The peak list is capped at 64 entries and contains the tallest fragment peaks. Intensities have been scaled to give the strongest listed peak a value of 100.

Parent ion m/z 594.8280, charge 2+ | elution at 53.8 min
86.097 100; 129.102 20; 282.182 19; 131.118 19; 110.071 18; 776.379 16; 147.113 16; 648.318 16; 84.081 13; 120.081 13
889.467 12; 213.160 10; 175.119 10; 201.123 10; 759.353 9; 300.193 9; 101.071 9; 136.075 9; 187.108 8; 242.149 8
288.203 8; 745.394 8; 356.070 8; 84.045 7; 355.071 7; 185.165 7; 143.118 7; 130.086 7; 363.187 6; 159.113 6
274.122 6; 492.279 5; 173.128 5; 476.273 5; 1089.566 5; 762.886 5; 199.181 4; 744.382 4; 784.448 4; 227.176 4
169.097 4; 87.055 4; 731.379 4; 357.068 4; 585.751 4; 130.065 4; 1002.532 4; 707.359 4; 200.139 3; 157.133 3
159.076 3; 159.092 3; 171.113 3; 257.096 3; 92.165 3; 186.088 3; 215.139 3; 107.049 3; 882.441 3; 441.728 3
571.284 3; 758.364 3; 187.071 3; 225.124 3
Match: VSLLQGDLSEK
Estimated probability: 99%
Runners-up: nothing close
Modifications: none; Intensity explained: 61%; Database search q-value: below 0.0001; Observed mass: 1187.641 Da; Order taken from the database: G6-D7, S9-E10
Labelled peaks:
86.097,imm L/I
129.102,y1-H2O
282.182,b3-H2O
776.379,y7
147.113,y1
648.318,y6
84.081,imm K-NH3
889.467,y8
201.123,int(SL)
759.353,y7-NH3
300.193,b3
101.071,imm Q
187.108,b2
242.149,int(LQ)
84.045,imm E-H2O
130.086,y1-NH3
363.187,y3
159.113,a2
173.128,int(SL-CO)
476.273,y4
1089.566,y10
199.181,int(LL-CO)
227.176,int(LL)
169.097,b2-H2O
1002.532,y9
186.088,int(QG)
758.364,y7-H2O

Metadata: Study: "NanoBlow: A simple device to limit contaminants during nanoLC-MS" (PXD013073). The origin of the sample is Mus musculus. Whole mouse brain lysed in SDC, reduced/alkylated, trypsin digested, HLB-SPE cleanup; Easy-nLC 1000 with 7 cm C18-AQ column, 12 or 120 min gradients, Q Exactive positive mode, top-15 DDA HCD. Sample conditions: material: brain tryptic digest; dose: 100 ng peptide injected. The peptides come from proteins digested with trypsin. Acquisition: HCD on Q Exactive.